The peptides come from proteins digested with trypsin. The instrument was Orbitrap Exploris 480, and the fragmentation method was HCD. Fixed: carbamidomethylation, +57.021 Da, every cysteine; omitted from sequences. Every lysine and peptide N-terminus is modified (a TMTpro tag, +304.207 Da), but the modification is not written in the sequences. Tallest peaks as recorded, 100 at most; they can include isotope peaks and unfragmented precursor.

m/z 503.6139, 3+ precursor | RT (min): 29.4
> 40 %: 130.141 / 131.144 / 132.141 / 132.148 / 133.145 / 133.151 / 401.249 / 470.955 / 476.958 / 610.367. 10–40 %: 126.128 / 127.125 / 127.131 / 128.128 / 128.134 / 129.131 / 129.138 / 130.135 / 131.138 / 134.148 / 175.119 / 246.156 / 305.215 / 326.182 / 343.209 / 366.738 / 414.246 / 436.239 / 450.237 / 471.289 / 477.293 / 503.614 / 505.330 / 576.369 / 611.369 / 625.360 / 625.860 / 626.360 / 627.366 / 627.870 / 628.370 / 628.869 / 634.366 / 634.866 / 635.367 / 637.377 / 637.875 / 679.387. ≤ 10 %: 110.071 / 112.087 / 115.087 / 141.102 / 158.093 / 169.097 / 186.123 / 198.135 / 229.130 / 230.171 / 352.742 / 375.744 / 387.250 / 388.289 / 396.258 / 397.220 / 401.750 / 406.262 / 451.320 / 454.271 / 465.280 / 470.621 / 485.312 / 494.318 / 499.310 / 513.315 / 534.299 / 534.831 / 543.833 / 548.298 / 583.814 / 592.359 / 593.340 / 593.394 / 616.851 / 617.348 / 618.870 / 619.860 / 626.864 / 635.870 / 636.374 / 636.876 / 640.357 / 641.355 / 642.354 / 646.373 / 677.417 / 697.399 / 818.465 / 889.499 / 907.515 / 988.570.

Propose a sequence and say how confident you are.
TVARS(ph)PVAPAR - 99%

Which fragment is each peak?
immonium R-NH3 (112.087), reporter (126.128), reporter (127.125), reporter (127.131), reporter (128.128), reporter (128.134), reporter (129.131), reporter (129.138), reporter (130.135), reporter (130.141), reporter (131.138), reporter (131.144), reporter (132.141), reporter (132.148), reporter (133.145), reporter (133.151), reporter (134.148), internal-AP-CO (141.102), y1-NH3 (158.093), internal-AP (169.097), y1 (175.119), y2-NH3 (229.130), y2 (246.156), tag ion (305.215), y3-NH3 (326.182), y3 (343.209), b4^2+ (366.738), y4-NH3 (397.220), b5-H3PO4^2+ (401.249), b5-H3PO4^2+ isotope (401.750), b1 (406.262), y4 (414.246), b5^2+ (450.237), p-H3PO4^3+ (470.955), p-H3PO4^3+ isotope (471.289), b7-H3PO4^2+ (499.310), p^3+ (503.614), b2 (505.330), y5 (513.315), b8-H3PO4^2+ (534.831), b7^2+ (548.298), b3 (576.369), b8^2+ (583.814), y6-NH3 (593.340), y6 (610.367), y6 isotope (611.369), b10-H3PO4^2+ (618.870), y7-H3PO4 (679.387)

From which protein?
Transcription factor MafG (MAFG, O15525), residues 120 to 130.